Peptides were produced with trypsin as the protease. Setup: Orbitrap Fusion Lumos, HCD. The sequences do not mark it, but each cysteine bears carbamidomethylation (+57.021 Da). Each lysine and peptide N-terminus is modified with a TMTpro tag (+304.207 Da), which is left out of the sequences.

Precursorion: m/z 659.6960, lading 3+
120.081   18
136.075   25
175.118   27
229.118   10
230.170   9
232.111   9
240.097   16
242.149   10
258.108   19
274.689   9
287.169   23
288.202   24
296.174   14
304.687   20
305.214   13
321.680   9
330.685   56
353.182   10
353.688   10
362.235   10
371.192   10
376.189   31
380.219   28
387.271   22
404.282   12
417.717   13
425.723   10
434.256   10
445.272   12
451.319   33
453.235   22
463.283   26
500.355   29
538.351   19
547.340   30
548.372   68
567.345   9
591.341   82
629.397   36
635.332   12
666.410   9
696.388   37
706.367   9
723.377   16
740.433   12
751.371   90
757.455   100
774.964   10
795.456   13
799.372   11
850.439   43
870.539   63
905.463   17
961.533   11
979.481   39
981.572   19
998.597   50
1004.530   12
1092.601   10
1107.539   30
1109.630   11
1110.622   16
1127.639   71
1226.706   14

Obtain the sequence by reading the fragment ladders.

Converting the precursor at m/z 659.6960 (3+) to neutral mass gives 1976.066 Da.

y series, C-terminal residue first, counted from water plus a proton (19.018):
y1 175.118: +156.100 = R
y2 288.202: +113.084 = L/I
y3 387.271: +99.069 = V
y4 500.355: +113.084 = L/I
y5 629.397: +129.042 = E
y6 757.455: +128.058 = Q
y7 870.539: +113.084 = L/I
y8 998.597: +128.058 = Q
y9 1127.639: +129.042 = E
y10 1226.706: +99.067 = V
The gap from the last y ion to the whole peptide (MH+) is 750.37, which corresponds to an unassigned stretch

b series, reading in from the N-terminus, initial value a proton (1.007):
b1 362.235: +361.228 = G with the terminal +304.21
b2 463.283: +101.048 = T
b3 591.341: +128.058 = Q
b4 751.371: +160.030 = C(+57.02)
b5 850.439: +99.068 = V
b6 979.481: +129.042 = E
b7 1107.539: +128.058 = Q

With a calculated mass of 1976.069 Da, GTQCVEQIQELVLR is the matched peptide. Telling L from I takes more than these masses.

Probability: 99%
Marked peaks: 175.118 y1; 229.118 VE internal; 240.097 EQ-H2O internal; 242.149 QI internal; 258.108 EQ internal; 288.202 y2; 305.214 cleaved tag; 353.182 EQI-H2O internal; 362.235 b1; 371.192 EQI internal; 387.271 y3; 445.272 b2-H2O; 463.283 b2; 500.355 y4; 591.341 b3; 629.397 y5; 723.377 a4; 740.433 y6-NH3; 751.371 b4; 757.455 y6; 850.439 b5; 870.539 y7; 979.481 b6; 981.572 y8-NH3; 998.597 y8; 1107.539 b7; 1109.630 y9-H2O; 1110.622 y9-NH3; 1127.639 y9; 1226.706 y10